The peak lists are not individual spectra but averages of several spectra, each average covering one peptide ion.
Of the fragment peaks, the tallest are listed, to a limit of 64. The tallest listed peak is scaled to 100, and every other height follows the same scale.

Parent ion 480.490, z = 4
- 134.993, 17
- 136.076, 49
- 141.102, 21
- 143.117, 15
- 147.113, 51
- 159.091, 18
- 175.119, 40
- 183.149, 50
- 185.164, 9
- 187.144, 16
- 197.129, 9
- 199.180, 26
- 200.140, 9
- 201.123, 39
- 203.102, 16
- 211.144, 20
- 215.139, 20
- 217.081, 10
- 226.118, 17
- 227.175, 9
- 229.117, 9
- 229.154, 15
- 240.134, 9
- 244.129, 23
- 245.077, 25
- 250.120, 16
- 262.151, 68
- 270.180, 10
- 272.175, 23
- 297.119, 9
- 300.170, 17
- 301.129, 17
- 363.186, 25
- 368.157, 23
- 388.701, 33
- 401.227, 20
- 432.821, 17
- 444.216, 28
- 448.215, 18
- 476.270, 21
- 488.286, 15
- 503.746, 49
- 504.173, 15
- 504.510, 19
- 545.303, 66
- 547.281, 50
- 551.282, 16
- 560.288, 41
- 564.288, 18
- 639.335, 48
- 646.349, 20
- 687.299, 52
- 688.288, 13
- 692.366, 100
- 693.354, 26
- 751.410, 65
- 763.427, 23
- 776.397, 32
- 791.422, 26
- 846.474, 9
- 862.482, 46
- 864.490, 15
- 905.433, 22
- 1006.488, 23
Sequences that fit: {"AKDEAGDILTEHYLSEK": "99%"}
PTMs: none
Theoretical neutral mass: 1917.9320 Da
Backbone bonds with an ion: 11 of 16
Assignments: {"immonium Y": 136.076, "y1": 147.113, "b2": 200.140, "y3": 363.186, "int. TEH": 368.157, "y6++": 388.701, "b4": 444.216, "y4": 476.270, "y8++": 503.746, "y9-H2O++": 551.282, "y9++": 560.288, "y5": 639.335, "b7": 687.299, "y6": 776.397, "y7": 905.433, "y8": 1006.488}

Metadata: The sample analysed here came from Escherichia coli. The spectra were recorded with HCD fragmentation.